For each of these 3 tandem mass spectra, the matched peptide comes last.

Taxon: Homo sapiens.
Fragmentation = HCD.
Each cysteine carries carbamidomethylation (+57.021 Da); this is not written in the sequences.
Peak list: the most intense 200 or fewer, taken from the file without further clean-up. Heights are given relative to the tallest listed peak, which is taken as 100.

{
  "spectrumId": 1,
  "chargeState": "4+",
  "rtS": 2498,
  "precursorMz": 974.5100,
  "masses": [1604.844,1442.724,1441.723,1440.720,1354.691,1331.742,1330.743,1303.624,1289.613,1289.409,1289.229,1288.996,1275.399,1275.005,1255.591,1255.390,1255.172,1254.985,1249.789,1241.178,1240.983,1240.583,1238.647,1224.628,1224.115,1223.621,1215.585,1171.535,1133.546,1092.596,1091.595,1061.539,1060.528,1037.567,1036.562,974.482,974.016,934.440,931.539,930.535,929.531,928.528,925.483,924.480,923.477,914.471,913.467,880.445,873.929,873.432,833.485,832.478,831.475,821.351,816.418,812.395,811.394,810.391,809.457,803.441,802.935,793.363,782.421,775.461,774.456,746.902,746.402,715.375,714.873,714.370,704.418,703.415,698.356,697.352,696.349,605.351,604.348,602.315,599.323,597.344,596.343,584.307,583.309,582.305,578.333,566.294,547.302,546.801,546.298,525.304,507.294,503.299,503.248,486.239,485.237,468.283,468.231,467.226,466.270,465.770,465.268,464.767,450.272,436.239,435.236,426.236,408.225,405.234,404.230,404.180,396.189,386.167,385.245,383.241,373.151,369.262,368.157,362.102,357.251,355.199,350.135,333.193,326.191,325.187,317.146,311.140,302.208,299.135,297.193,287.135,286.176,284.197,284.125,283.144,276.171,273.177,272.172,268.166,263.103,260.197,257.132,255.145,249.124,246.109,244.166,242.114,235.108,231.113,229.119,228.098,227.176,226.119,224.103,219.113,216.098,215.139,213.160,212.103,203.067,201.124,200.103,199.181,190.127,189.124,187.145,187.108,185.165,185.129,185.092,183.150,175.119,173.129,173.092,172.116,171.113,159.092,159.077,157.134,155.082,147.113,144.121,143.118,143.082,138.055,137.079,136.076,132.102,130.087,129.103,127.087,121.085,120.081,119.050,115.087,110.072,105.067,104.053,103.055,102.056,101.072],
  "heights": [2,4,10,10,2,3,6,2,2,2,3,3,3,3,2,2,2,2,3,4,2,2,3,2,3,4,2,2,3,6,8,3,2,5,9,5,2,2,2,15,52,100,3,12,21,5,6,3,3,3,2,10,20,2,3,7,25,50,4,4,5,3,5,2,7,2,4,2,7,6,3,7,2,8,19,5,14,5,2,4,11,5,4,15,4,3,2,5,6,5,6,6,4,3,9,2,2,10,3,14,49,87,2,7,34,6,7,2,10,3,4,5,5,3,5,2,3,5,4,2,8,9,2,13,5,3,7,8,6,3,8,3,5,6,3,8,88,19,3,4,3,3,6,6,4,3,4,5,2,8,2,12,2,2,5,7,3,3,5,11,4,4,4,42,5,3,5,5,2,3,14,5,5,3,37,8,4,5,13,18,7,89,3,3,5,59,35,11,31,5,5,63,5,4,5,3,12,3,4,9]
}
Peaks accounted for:
ion	m/z
y1 +K	147.113
y2 +W	333.193
y3 +A	404.230
y4 +V	503.299
y5 +T	604.348
y6 +V	703.415
y7 +A	774.456
y8 +G	831.475
y9 +P	928.528
y9++	464.767
y10 +Y	1091.595
y10++	546.298
y13 +SDF	1440.720
b1 +[+43.0058]-V	143.082
y1-H2O	129.103
y1-NH3	130.087
b2-H2O	226.119
a1	115.087
int ATL-H2O	268.166
int ATL	286.176
int PGAV	325.187
int SDF	350.135
int ATLV	385.245
int PGAVT	426.236
int PGAVTV	525.304
imm. Q	101.072
imm. E	102.056
imm. F	120.081
imm. Y	136.076
imm. W	159.092
imm. F M+1	121.085
imm. Y M+1	137.079
int PGAV M+1	326.191
y3 M+1	405.234
y9++ M+1	465.268
y9++ M+2	465.770
y9++ M+3	466.270
y10++ M+1	546.801
y10++ M+2	547.302
y5 M+1	605.351
y6 M+1	704.418
y7 M+1	775.461
y8 M+1	832.478
y8 M+2	833.485
y9 M+1	929.531
y9 M+2	930.535
y9 M+3	931.539
y10 M+1	1092.596
y13 M+1	1441.723
y13 M+2	1442.724
Top hit: [+43.0058]-VTLFPPSSEELQANKATLVCLISDFYPGAVTVAWK - good, 90%

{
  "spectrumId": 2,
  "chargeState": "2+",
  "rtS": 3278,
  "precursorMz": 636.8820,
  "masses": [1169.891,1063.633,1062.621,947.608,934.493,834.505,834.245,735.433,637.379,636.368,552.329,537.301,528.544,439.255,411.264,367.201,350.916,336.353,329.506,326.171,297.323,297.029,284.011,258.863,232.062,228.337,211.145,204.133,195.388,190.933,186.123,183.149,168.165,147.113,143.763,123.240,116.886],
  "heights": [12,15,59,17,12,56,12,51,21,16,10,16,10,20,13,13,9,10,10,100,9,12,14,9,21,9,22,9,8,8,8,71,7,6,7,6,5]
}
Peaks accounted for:
ion	m/z
y1 +K	147.113
y2 +G	204.133
y3 +Y	367.201
y5 +GL	537.301
y7 +VV	735.433
y8 +V	834.505
y9 +I	947.608
y10 +D	1062.621
b2 +PL	211.145
b3 +D	326.171
b4 +I	439.255
y2-H2O	186.123
a2	183.149
a4	411.264
y10 M+1	1063.633
Top hit: PLDIVVVGLYGK - firm, 99%

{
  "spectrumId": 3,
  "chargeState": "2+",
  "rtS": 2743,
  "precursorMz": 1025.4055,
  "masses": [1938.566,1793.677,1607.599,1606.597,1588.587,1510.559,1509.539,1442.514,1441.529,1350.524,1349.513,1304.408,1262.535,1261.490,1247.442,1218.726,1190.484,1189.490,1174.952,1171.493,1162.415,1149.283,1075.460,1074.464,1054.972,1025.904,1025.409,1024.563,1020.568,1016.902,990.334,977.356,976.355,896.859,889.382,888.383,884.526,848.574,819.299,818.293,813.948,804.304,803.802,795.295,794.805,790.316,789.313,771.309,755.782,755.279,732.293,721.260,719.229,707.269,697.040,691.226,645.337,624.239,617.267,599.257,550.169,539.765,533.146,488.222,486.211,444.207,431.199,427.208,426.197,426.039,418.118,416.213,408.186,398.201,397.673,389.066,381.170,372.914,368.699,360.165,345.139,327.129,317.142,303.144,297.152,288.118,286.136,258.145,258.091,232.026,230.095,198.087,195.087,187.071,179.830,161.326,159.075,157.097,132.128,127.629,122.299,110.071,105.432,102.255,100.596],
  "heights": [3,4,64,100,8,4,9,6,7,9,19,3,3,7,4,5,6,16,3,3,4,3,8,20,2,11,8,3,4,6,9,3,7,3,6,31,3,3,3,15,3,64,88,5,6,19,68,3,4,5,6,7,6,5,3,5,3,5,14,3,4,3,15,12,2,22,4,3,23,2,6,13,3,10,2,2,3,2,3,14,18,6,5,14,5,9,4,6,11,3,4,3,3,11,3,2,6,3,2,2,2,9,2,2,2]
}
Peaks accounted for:
ion	m/z
y2 +HF	303.144
y3 +G	360.165
y4 +A	431.199
y5 +G	488.222
y6 +E	617.267
y7 +D	732.293
y8 +G	789.313
y9 +V	888.383
y10 +W	1074.464
y11 +D	1189.490
y12 +C	1349.513
y13 +C	1509.539
y13++	755.279
y14 +P	1606.597
y14++	803.802
b2 +VG	157.097
b3 +T	258.145
b5 +GE	444.207
b9	976.355
b10 +W	1162.415
b11 +V	1261.490
y6-H2O	599.257
y8-H2O	771.309
y14-H2O	1588.587
y14-H2O++	794.805
b4-H2O	297.152
b5-H2O	426.197
a5	416.213
precursor-NH3++	1016.902
precursor++	1025.409
int GT	159.075
int GE	187.071
int GH	195.087
int PC-CO	230.095
int PC	258.091
int TGE	288.118
int GTGE	345.139
int PCC	418.118
int PCCD	533.146
int PCCDW	719.229
int PCCDWV	818.293
imm. H	110.071
y13++ M+1	755.782
y8 M+1	790.316
y14++ M+1	804.304
int PCCDWV M+1	819.299
y9 M+1	889.382
b9 M+1	977.356
precursor++ M+1	1025.904
y10 M+1	1075.460
y11 M+1	1190.484
y12 M+1	1350.524
y14 M+1	1607.599
Top hit: VGTGEPCCDWVGDEGAGHF - firm, 99%